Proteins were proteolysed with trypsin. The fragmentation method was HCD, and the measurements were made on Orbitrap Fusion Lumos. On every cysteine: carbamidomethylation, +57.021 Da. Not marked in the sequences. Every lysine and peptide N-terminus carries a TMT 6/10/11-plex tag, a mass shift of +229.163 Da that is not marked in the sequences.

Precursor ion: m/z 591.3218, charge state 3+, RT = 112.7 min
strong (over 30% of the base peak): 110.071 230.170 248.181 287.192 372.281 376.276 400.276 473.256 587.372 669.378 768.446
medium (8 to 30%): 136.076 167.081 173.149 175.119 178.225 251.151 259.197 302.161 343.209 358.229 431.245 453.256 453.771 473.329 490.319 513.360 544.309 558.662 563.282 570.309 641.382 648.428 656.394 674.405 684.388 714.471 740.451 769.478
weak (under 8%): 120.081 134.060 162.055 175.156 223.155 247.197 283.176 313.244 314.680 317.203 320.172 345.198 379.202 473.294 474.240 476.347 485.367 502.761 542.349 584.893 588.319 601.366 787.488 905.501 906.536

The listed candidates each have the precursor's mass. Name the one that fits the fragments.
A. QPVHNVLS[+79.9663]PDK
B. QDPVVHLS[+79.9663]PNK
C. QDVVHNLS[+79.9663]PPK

QDPVVHLS[+79.9663]PNK, listed as B. The b and y ion matches total 2 for A, 11 for B and 4 for C.

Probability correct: 0.99
Ions assigned: {"y1": 376.276, "y2": 490.319, "y3": 587.372, "y6++": 502.761, "b1": 358.229, "b2": 473.256, "b3": 570.309, "b4": 669.378, "b5": 768.446, "b6": 905.501, "b6++": 453.256, "y2-NH3": 473.294, "y4-H3PO4": 656.394, "y5-H3PO4": 769.478, "y6-H3PO4": 906.536, "y6-H3PO4++": 453.771, "y9-H3PO4++": 601.366, "b8-H3PO4++": 544.309, "a4": 641.382, "a5": 740.451, "prec-H3PO4+++": 558.662, "int. HL-CO": 223.155, "int. HL": 251.151, "imm(H)": 110.071, "intact tag": 230.170}